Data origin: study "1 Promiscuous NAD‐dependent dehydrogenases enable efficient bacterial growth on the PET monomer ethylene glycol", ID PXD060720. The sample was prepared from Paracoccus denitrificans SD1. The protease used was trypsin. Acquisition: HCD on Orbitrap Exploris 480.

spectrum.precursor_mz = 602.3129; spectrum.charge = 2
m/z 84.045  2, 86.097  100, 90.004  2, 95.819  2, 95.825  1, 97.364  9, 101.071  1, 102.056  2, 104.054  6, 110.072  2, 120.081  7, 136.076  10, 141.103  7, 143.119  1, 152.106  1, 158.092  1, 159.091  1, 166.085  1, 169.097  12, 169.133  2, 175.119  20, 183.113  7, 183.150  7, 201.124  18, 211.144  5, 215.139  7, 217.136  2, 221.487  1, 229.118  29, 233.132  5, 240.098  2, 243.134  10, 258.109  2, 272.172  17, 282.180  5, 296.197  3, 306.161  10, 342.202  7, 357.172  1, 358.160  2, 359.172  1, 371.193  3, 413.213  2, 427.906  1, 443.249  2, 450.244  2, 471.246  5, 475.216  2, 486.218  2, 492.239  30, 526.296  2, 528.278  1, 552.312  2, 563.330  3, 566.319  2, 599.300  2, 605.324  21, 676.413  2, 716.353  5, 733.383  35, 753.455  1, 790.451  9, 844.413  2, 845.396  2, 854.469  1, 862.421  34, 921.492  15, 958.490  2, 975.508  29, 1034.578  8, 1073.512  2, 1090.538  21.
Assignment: LDLEQIWMR
Posterior probability: 99%
Lower-ranked matches: nothing close
PTMs: none
Elemental formula: C54H86N14O15S
Monoisotopic mass: 1202.6118 Da
Cleavages seen: 8 of 8
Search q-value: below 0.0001
From protein: AIPR protein (Pden_2090, A1B3T8)
Precursor neutral mass: 1202.611 Da
Residues the ladder does not order: none
Peak labels: imm E-18 = 84.045 | imm L/I = 86.097 | imm Q = 101.071 | imm E = 102.056 | imm M = 104.054 | y1-17 = 158.092 | imm W = 159.091 | y1 = 175.119 | a2 = 201.124 | internal LE-28 = 215.139 | b2 = 229.118 | internal EQ-18 = 240.098 | internal LE = 243.134 | internal EQ = 258.109 | y2 = 306.161 | b3 = 342.202 | internal DLE = 358.160 | internal LEQ = 371.193 | a4 = 443.249 | b4 = 471.246 | y3-17 = 475.216 | internal DLEQ = 486.218 | y3 = 492.239 | b5 = 599.300 | y4 = 605.324 | y5-17 = 716.353 | y5 = 733.383 | y6-18 = 844.413 | y6-17 = 845.396 | y6 = 862.421 | y7-17 = 958.490 | y7 = 975.508 | y8-17 = 1073.512 | y8 = 1090.538
Likely co-fragmented peptide: APIMNLLFQR, 2+, precursor 601.84. Ions: b2 = 169.097 | b3 = 282.180 | y3 = 450.244 | y4 = 563.330 | y5 = 676.413 | y7 = 921.492 | y8 = 1034.578